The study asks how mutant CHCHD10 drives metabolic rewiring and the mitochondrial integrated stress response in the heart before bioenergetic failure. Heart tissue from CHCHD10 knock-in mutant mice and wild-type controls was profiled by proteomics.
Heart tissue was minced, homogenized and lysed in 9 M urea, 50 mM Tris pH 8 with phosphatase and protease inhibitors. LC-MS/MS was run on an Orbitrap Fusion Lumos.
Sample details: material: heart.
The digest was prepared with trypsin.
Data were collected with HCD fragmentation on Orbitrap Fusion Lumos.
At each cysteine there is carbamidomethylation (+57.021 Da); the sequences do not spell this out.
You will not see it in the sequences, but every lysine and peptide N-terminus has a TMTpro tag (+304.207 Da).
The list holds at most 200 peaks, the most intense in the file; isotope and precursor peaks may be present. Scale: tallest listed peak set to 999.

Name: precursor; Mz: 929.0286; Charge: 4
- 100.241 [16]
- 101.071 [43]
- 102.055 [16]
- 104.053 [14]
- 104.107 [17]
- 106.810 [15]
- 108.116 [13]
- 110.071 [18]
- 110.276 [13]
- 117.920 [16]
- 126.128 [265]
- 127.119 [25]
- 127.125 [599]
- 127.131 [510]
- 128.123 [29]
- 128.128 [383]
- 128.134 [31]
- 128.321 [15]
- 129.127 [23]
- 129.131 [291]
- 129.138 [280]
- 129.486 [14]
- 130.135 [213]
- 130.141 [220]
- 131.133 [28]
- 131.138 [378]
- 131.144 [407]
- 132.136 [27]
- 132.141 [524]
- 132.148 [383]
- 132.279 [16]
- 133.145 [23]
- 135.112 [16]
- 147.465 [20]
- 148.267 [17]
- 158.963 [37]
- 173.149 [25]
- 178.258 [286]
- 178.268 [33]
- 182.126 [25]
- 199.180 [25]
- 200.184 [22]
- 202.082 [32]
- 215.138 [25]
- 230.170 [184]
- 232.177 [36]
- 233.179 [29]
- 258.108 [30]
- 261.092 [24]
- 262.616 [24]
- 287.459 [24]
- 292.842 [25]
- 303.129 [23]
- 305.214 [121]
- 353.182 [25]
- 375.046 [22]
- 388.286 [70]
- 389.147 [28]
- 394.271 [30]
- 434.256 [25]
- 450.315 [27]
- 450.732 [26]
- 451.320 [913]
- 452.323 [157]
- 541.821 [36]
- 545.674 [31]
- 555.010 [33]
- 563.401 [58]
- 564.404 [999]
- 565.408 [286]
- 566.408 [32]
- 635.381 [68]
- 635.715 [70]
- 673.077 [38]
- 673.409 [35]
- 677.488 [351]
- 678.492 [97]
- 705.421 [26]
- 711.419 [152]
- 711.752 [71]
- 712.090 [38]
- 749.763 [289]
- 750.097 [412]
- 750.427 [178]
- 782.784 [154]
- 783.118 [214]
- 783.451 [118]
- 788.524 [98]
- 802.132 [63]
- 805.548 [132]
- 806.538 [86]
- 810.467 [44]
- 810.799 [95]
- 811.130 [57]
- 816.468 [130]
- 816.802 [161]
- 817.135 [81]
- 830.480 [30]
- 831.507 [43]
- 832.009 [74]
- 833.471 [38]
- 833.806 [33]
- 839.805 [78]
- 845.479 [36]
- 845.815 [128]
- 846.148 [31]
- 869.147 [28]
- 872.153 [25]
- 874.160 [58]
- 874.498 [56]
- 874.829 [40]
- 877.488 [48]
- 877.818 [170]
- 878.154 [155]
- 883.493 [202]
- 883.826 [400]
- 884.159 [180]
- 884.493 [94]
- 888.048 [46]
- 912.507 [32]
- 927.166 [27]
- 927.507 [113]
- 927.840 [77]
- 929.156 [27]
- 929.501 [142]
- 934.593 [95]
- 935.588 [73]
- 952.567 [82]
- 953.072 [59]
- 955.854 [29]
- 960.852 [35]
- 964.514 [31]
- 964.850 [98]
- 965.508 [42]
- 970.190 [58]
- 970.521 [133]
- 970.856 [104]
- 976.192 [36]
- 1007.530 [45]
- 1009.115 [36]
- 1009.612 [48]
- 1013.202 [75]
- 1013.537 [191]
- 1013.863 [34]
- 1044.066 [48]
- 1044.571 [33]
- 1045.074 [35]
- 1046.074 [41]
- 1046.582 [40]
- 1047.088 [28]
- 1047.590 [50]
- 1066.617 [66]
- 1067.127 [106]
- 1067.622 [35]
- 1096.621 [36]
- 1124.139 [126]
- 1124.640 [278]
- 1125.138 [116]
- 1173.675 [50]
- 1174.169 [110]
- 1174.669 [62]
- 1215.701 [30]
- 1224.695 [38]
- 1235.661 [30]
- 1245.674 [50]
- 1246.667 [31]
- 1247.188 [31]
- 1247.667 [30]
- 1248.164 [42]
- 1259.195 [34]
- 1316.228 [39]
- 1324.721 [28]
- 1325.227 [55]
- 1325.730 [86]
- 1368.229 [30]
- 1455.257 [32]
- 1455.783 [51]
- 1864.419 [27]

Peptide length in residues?
Peptide length = 21 residues.

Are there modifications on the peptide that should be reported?
Negative.

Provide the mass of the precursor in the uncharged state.
M = (m/z − 1.00728) × 4 = 3712.085 Da.

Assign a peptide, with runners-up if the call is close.
EKSEFKLELDDVTSNMEQIIK
Confidence in the match: 99%

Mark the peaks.
451.320 y1 +K, 564.404 y2 +I, 677.488 y3 +I, 805.548 y4 +Q, 934.593 y5 +E, 1316.228 y17(2+), 877.818 y17(3+), 434.256 b1 +E, 541.821 b4(2+) +KSE, 831.507 b6(2+) +FK, 888.048 b7(2+) +L, 952.567 b8(2+) +E, 635.381 b8(3+), 1009.115 b9(2+) +L, 673.077 b9(3+), 1066.617 b10(2+) +D, 711.419 b10(3+), 1124.139 b11(2+) +D, 749.763 b11(3+), 1173.675 b12(2+) +V, 782.784 b12(3+), 816.468 b13(3+) +T, 845.479 b14(3+) +S, 1324.721 b15(2+) +N, 883.493 b15(3+), 927.166 b16(3+) +M, 970.190 b17(3+) +E, 788.524 y4-17, 1259.195 b14-17(2+), 202.082 SN internal, 258.108 EQ internal, 261.092 ME internal, 303.129 TSN internal, 389.147 MEQ internal, 101.071 Imm-Q, 102.055 Imm-E, 104.053 Imm-M, 305.214 whole tag, 126.128 tag reporter, 127.119 tag reporter, 127.125 tag reporter, 127.131 tag reporter, 128.123 tag reporter, 128.128 tag reporter, 128.134 tag reporter, 129.127 tag reporter, 129.131 tag reporter, 129.138 tag reporter, 130.135 tag reporter, 130.141 tag reporter, 131.133 tag reporter, 131.138 tag reporter, 131.144 tag reporter, 132.136 tag reporter, 132.141 tag reporter, 132.148 tag reporter, 133.145 tag reporter, 452.323 y1 M+1, 565.408 y2 M+1, 566.408 y2 M+2, 635.715 b8(3+) M+1, 673.409 b9(3+) M+1, 678.492 y3 M+1, 711.752 b10(3+) M+1, 712.090 b10(3+) M+2, 750.097 b11(3+) M+1, 750.427 b11(3+) M+2, 783.118 b12(3+) M+1, 783.451 b12(3+) M+2, 816.802 b13(3+) M+1, 817.135 b13(3+) M+2, 832.009 b6(2+) M+1, 878.154 y17(3+) M+1, 883.826 b15(3+) M+1, 884.159 b15(3+) M+2, 884.493 b15(3+) M+3, 935.588 y5 M+1, 953.072 b8(2+) M+1, 970.521 b17(3+) M+1, 970.856 b17(3+) M+2, 1009.612 b9(2+) M+1, 1067.127 b10(2+) M+1, 1067.622 b10(2+) M+2, 1124.640 b11(2+) M+1, 1125.138 b11(2+) M+2, 1174.169 b12(2+) M+1, 1174.669 b12(2+) M+2, 1325.227 b15(2+) M+1, 1325.730 b15(2+) M+2

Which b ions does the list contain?
b1, b4, b6, b7, b8, b9, b10, b11, b12, b13, b14, b15, b16 and b17.

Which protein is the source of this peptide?
Myosin-6 (Myh6, Q02566), residues 1222 to 1242; it is shared, with other genes numbering 1.

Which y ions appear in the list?
y1, y2, y3, y4, y5 and y17.

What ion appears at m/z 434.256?
m/z 434.256 is assigned as b1, that is, the first residue (E), charge 1+.